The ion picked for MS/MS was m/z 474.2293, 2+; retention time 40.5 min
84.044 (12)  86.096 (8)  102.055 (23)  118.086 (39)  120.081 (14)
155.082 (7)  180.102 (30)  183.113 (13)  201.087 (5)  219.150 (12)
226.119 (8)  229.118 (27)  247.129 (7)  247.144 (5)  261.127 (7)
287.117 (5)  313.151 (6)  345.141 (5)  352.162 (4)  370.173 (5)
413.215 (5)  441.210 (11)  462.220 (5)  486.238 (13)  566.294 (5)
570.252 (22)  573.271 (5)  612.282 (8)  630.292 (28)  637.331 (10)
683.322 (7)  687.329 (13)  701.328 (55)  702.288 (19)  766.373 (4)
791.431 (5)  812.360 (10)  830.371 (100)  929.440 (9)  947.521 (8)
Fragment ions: y1 = 118.09, y2 = 247.13, y5 = 462.22, y8 = 687.33, b2 = 261.13, b5 = 486.24, b6 = 573.27, b7 = 630.29, b8 = 701.33, b9 = 830.37, y2-H2O = 229.12, b7-CH4SO = 566.29, b7-H2O = 612.28, b8-CH4SO = 637.33, b8-H2O = 683.32, b9-CH4SO = 766.37, b9-H2O = 812.36, internal-PG = 155.08, internal-AE = 201.09, internal-PGA = 226.12, internal-PGAS = 313.15, internal-SGAE = 345.14, internal-PGASG = 370.17, internal-PGASGA = 441.21, Imm-E-H2O = 84.04, Imm-L/I = 86.10, Imm-E = 102.06
Top candidate: LM[+15.9949]PGASGAEV [99%]
Modifications: oxidation on M2 | Precursor error: +1.1 ppm | Intensity explained: 74% | Cleavages seen: 6 of 9 | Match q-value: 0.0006 | Organism: Homo sapiens

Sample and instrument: The sample comes from Homo sapiens. Conditions of this sample: run type: fraction series; strain: SK-N-MC expressing HLA-A*02:01; material: cells; health: Ewing sarcoma; treatment: untreated; extract: HLA class I peptides (bb7.2 immunoprecipitation); fraction: 4. No protease was used to prepare these peptides. These spectra were measured on Orbitrap Fusion.